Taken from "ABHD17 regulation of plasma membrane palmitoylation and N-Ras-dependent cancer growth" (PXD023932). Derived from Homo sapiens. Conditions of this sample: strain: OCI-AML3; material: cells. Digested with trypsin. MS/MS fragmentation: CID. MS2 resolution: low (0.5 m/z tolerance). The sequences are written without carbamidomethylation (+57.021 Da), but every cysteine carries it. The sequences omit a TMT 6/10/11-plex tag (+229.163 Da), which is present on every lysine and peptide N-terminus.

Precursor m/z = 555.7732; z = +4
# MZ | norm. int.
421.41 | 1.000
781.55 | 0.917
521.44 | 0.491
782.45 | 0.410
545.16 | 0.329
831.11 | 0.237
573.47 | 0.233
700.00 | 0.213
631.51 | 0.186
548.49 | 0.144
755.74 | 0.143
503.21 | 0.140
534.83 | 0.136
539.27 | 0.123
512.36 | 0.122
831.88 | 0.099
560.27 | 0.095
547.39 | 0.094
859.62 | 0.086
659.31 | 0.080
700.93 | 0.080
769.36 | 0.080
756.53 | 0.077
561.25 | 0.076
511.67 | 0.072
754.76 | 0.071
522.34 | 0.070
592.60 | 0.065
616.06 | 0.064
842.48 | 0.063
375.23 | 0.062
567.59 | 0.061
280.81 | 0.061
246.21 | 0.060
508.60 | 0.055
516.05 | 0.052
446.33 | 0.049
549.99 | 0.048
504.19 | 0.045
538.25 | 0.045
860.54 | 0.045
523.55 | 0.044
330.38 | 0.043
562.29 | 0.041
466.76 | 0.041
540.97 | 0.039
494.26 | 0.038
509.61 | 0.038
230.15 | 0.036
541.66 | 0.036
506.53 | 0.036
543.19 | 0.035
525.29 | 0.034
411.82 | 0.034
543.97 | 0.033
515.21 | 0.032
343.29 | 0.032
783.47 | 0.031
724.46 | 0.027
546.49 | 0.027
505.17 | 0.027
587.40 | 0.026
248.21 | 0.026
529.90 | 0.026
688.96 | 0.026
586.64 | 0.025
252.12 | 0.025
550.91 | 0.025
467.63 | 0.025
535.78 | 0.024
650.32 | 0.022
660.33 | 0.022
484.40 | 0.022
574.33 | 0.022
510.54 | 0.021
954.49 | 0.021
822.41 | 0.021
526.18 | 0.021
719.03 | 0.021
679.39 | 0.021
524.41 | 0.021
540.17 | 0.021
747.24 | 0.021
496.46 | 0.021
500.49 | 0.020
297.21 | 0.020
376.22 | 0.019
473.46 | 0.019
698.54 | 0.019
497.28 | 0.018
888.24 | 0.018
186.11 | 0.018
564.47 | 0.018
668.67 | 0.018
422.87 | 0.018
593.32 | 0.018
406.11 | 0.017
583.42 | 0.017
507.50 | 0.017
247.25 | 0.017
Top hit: no confident match
Precursor neutral mass: 2219.064 Da